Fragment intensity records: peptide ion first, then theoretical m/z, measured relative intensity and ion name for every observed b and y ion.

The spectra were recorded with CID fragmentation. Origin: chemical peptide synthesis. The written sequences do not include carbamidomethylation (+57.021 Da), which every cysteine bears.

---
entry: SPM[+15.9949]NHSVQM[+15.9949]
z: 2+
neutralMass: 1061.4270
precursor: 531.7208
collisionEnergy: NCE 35
ms2:
- [975.40, 1, "y8"]
- [897.39, 91, "b8"]
- [878.35, 10, "y7"]
- [769.33, 77, "b7"]
- [731.31, 11, "y6"]
- [670.26, 13, "b6"]
- [617.27, 7, "y5"]
- [583.23, 13, "b5"]
- [488.20, 6, "y8(2+)"]
- [480.21, 30, "y4"]
- [449.20, 100, "b8(2+)"]
- [446.17, 2, "b4"]
- [439.68, 37, "y7(2+)"]
- [393.18, 10, "y3"]
- [385.17, 5, "b7(2+)"]
- [309.14, 4, "y5(2+)"]
- [294.11, 44, "y2"]
- [292.12, 3, "b5(2+)"]
- [185.09, 2, "b2"]
- [166.05, 31, "y1"]

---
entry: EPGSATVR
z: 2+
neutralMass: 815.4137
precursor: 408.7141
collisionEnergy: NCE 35
ms2:
- [687.38, 21, "y7"]
- [642.31, 8, "b7"]
- [590.33, 1, "y6"]
- [543.24, 4, "b6"]
- [533.30, 3, "y5"]
- [446.27, 35, "y4"]
- [442.19, 2, "b5"]
- [375.24, 7, "y3"]
- [371.16, 55, "b4"]
- [344.19, 5, "y7(2+)"]
- [295.67, 6, "y6(2+)"]
- [284.12, 26, "b3"]
- [274.19, 100, "y2"]
- [267.16, 4, "y5(2+)"]
- [227.10, 12, "b2"]
- [175.12, 70, "y1"]

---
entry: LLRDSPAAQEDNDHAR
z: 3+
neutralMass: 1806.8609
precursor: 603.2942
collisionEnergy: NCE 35
ms2:
- [1425.66, 3, "b13"]
- [1425.60, 3, "y13"]
- [1310.63, 1, "b12"]
- [1310.57, 1, "y12"]
- [1223.54, 1, "y11"]
- [1196.59, 12, "b11"]
- [1126.49, 3, "y10"]
- [1081.56, 9, "b10"]
- [1055.45, 6, "y9"]
- [984.41, 22, "y8"]
- [952.52, 21, "b9"]
- [856.35, 100, "y7"]
- [847.90, 5, "y15(2+)"]
- [824.46, 95, "b8"]
- [817.38, 31, "b15(2+)"]
- [791.35, 73, "y14(2+)"]
- [781.86, 40, "b14(2+)"]
- [753.43, 84, "b7"]
- [727.31, 84, "y6"]
- [713.33, 11, "b13(2+)"]
- [713.30, 11, "y13(2+)"]
- [682.39, 2, "b6"]
- [655.82, 16, "b12(2+)"]
- [655.79, 16, "y12(2+)"]
- [612.28, 28, "y5"]
- [612.27, 28, "y11(2+)"]
- [598.80, 4, "b11(2+)"]
- [585.34, 43, "b5"]
- [541.29, 26, "b10(2+)"]
- [528.23, 83, "y9(2+)"]
- [498.30, 28, "b4"]
- [498.24, 28, "y4"]
- [492.71, 16, "y8(2+)"]
- [476.76, 36, "b9(2+)"]
- [428.68, 17, "y7(2+)"]
- [412.73, 37, "b8(2+)"]
- [383.28, 36, "b3"]
- [383.21, 36, "y3"]
- [377.22, 13, "b7(2+)"]
- [364.16, 29, "y6(2+)"]
- [341.70, 9, "b6(2+)"]
- [306.65, 20, "y5(2+)"]
- [293.17, 1, "b5(2+)"]
- [249.66, 2, "b4(2+)"]
- [249.62, 2, "y4(2+)"]
- [246.16, 14, "y2"]
- [227.18, 3, "b2"]
- [192.14, 5, "b3(2+)"]
- [192.11, 5, "y3(2+)"]
- [175.12, 3, "y1"]